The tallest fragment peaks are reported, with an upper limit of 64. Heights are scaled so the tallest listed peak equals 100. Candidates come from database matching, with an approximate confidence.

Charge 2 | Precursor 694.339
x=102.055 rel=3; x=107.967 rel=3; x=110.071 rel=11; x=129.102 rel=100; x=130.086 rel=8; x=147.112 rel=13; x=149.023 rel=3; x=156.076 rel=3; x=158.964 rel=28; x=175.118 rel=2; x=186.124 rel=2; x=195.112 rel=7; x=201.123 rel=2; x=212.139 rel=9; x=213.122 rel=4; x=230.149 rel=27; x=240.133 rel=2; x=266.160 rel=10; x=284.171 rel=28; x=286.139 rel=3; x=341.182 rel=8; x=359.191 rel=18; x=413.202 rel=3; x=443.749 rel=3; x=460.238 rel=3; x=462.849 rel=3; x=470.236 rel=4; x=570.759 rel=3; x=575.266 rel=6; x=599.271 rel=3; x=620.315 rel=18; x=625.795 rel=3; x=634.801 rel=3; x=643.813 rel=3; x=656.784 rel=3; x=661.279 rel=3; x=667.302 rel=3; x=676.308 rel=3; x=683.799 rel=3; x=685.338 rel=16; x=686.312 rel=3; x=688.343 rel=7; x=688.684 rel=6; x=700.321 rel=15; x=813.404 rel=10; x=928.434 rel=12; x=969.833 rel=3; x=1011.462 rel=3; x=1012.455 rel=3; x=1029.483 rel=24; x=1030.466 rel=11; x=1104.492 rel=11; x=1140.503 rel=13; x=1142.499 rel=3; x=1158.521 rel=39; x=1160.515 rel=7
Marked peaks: y1 = 147.112, y2 = 284.171, y4 = 470.236, y5 = 599.271, y6 = 700.321, y7 = 813.404, y8 = 928.434, y9 = 1029.483, y10 = 1158.521, y11^2 = 643.813, b2 = 230.149, b3 = 359.191, b4 = 460.238, b5 = 575.266, b6 = 688.343, b10 = 1104.492, y1-18 = 129.102, y1-17 = 130.086, y2-18 = 266.160, y9-18 = 1011.462, y9-17 = 1012.455, y10-18 = 1140.503, y10-18^2 = 570.759, y11-18^2 = 634.801, b2-18 = 212.139, b2-17 = 213.122, b3-18 = 341.182, p-18^2 = 685.338, E immonium = 102.055, H immonium = 110.071
Proposed sequence: TKETDITEADHK (99%)
Modified residues: none
Elemental formula: C57H94N16O24
Theoretical neutral mass: 1386.6627 Da
Backbone bonds with an ion: 10 of 11
Precursor neutral mass: 1386.663 Da
Order not shown by the fragments: A9-D10

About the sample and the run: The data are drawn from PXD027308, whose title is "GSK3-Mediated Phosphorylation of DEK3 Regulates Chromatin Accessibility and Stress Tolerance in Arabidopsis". The analysed material came from Arabidopsis thaliana. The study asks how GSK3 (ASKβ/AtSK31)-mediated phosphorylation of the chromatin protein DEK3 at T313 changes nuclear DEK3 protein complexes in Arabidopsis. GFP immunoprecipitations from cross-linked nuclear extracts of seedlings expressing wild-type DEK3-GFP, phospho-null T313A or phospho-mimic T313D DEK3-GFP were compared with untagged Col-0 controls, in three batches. The sample: material: seedling nuclei; time: 10 days old; genotype: DEK3-GFP wild type; treatment: GFP immunoprecipitation; extract: anti-GFP pull-down of cross-linked nuclear extract. Protease for the digest: trypsin. Setup: Q Exactive, HCD.